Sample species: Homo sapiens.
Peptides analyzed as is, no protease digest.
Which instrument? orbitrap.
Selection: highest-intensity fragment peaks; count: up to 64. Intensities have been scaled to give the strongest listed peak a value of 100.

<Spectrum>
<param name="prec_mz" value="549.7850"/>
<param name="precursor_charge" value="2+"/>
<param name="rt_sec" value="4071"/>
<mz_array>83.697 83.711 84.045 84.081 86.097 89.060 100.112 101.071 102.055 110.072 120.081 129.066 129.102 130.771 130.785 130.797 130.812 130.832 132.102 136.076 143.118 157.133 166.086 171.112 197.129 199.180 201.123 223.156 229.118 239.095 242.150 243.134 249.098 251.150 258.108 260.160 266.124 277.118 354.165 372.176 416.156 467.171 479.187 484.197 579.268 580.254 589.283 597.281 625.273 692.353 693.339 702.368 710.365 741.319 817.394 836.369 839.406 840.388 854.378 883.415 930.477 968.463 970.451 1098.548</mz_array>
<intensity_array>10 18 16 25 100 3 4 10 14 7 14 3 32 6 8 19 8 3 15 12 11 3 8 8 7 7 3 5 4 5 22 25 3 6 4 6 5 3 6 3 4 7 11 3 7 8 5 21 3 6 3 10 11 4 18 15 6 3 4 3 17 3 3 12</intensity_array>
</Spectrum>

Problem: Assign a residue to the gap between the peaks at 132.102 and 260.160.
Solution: Gap 128.058: glutamine (Q), residue mass 128.059.

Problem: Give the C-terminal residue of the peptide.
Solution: Leucine or isoleucine [L/I].

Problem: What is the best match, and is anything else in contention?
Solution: QHSMILEQI
Conf.: 99%

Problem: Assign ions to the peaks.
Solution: 132.102 y1, 260.160 y2, 266.124 b2, 484.197 b4, 597.281 b5, 710.365 b6, 839.406 b7, 242.150 y2-H2O, 243.134 y2-NH3, 372.176 y3-NH3, 249.098 b2-NH3, 467.171 b4-NH3, 579.268 b5-H2O, 580.254 b5-NH3, 692.353 b6-H2O, 693.339 b6-NH3, 101.071 a1, 84.045 E-H2O immonium, 86.097 L/I immonium, 102.055 E immonium, 110.072 H immonium

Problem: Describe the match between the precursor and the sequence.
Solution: We calculate m/z 549.7842, so the error is +1.4 ppm.